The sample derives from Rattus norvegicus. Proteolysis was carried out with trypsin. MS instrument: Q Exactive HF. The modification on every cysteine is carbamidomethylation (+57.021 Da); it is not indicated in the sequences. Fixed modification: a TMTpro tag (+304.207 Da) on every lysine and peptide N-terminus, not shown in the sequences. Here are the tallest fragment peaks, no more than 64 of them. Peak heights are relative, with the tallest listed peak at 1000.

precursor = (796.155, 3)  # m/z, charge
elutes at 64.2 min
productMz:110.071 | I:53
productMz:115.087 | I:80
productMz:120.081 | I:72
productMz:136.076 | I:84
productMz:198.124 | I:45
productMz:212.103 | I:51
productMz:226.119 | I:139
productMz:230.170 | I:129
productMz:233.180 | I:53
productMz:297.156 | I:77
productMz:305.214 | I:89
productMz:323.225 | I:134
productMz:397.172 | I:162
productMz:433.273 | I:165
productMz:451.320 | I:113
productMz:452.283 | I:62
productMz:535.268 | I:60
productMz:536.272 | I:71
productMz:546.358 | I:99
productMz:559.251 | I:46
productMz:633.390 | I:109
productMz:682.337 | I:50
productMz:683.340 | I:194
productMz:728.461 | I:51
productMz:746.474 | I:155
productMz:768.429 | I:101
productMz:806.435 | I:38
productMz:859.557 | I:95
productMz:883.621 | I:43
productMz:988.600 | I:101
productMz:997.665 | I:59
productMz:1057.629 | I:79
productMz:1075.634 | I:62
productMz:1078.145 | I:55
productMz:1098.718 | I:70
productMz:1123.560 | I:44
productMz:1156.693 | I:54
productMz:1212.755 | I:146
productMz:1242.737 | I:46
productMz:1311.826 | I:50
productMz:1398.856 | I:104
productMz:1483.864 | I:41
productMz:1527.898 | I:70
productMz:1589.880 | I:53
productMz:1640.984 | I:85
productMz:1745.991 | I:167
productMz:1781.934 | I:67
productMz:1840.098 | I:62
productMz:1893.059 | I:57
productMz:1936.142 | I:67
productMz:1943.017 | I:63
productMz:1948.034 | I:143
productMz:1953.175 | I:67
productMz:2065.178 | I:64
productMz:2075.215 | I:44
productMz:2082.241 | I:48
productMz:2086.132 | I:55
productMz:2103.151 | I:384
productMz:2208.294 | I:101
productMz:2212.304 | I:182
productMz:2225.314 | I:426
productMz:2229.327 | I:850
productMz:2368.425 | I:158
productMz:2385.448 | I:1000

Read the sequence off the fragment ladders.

Converting the precursor at m/z 796.155 (3+) to neutral mass gives 2385.443 Da.

Beginning at water plus a proton (19.018), read the y ions from the C-terminus:
y1 451.320: +432.302 = K(+304.21)
y2 883.621: +432.301 = K(+304.21)
y3 997.665: +114.044 = N
y4 1098.718: +101.053 = T
y5 1212.755: +114.037 = N
y6 1311.826: +99.071 = V
y7 1398.856: +87.030 = S
y8 1527.898: +129.042 = E
y9 1640.984: +113.086 = L/I
Remainder from the last y ion to MH+: 745.47 = an unresolved gap

b series, N-terminal residue first, counted from a proton (1.007):
b1 433.273: +432.266 = Q with the terminal +304.21
b2 546.358: +113.085 = L/I
b3 633.390: +87.032 = S
b4 746.474: +113.084 = L/I
b5 859.557: +113.083 = L/I
b6 988.600: +129.043 = E
b7 1075.634: +87.034 = S
b ion 1936.142: +860.508 = an unresolved gap
Delta (MH+ - H2O - last b): 432.30 = K(+304.21)

The peptide comes out as QISILESVNTNKK, calculated mass 2385.441 Da. Caveat: nothing in these steps tells L from I.

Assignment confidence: near certain, 99%
Peaks accounted for:
305.214,cleaved tag
433.273,b1
451.320,y1
546.358,b2
633.390,b3
728.461,b4-H2O
746.474,b4
859.557,b5
883.621,y2
988.600,b6
997.665,y3
1057.629,b7-H2O
1075.634,b7
1098.718,y4
1156.693,b8-H2O
1212.755,y5
1311.826,y6
1398.856,y7
1527.898,y8
1640.984,y9
1936.142,b12